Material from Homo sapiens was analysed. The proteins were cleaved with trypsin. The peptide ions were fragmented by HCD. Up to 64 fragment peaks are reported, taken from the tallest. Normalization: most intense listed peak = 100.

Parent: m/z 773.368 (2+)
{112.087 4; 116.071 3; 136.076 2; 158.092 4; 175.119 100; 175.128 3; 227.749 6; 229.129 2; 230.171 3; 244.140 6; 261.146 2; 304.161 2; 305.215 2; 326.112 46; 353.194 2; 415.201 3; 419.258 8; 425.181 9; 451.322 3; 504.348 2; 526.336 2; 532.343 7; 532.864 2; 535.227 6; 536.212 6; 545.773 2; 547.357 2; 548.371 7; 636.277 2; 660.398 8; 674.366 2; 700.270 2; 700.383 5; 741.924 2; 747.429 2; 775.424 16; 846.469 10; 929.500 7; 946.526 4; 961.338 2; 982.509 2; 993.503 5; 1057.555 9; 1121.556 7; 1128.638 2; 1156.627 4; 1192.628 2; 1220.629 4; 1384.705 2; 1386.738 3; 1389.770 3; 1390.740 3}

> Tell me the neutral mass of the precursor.
1544.721 Da [(m/z − 1.00728) × 2].

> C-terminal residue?
It is arginine (R).

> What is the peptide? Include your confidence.
(+304.21)-NLQDAM(+15.99)QVC(+47.98)R - probable, 90%

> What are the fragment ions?
112.087 -> imm. R-NH3 | 158.092 -> y1-NH3 | 175.119 -> y1 | 305.215 -> tag ion | 326.112 -> y2 | 419.258 -> b1 | 425.181 -> y3 | 504.348 -> a2 | 532.343 -> b2 | 535.227 -> y4-H2O | 536.212 -> y4-NH3 | 636.277 -> y5-CH4SO | 660.398 -> b3 | 700.270 -> y5 | 747.429 -> a4 | 775.424 -> b4 | 846.469 -> b5 | 929.500 -> b6-CH4SO | 993.503 -> b6 | 1057.555 -> b7-CH4SO | 1121.556 -> b7 | 1156.627 -> b8-CH4SO | 1192.628 -> a8 | 1220.629 -> b8